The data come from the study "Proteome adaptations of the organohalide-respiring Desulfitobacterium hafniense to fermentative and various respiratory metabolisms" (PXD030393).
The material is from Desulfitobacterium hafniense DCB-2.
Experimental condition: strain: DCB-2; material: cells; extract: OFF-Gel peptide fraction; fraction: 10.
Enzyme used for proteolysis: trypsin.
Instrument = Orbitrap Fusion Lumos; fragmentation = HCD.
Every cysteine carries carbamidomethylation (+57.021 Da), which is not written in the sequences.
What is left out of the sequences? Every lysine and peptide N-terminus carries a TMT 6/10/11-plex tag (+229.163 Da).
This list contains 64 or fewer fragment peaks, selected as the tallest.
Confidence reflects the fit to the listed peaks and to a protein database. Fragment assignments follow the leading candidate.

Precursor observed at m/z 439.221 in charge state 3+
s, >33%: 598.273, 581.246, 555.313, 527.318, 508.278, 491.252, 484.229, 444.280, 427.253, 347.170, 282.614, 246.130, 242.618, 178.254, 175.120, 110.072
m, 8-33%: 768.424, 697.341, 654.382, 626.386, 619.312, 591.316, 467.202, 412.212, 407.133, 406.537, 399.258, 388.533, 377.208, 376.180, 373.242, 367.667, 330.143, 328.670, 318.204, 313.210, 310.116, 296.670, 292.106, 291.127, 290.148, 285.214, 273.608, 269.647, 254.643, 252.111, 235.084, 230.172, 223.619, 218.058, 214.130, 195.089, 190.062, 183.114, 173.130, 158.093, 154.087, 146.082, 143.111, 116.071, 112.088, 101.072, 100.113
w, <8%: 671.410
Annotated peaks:
101.072,Q immonium
110.072,H immonium
112.088,R-NH3 immonium
158.093,y1-NH3
175.120,y1
195.089,internal HG
230.172,whole tag
242.618,y4++
252.111,internal NH
290.148,y2
291.127,y5-NH3++
310.116,internal HGD
330.143,y3-NH3
347.170,y3
377.208,b1
427.253,b2-CH4SO
467.202,y4-NH3
484.229,y4
491.252,b2
555.313,b3-CH4SO
581.246,y5-NH3
591.316,a3
598.273,y5
619.312,b3
654.382,b4-CH4SO
697.341,y6
768.424,b5-CH4SO
Sequences that fit:
- M[+15.9949]NQVNHGDR (prob. 0.99)
Elemental formula: C49[13C]4H87N18[15N]O18S
Explained intensity: 56%
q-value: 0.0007
From protein: 2-C-methyl-D-erythritol 4-phosphate cytidylyltransferase (ispD, B8G1T8)
Species: Desulfitobacterium hafniense
Neutral mass: 1314.641 Da
Order taken from the database: none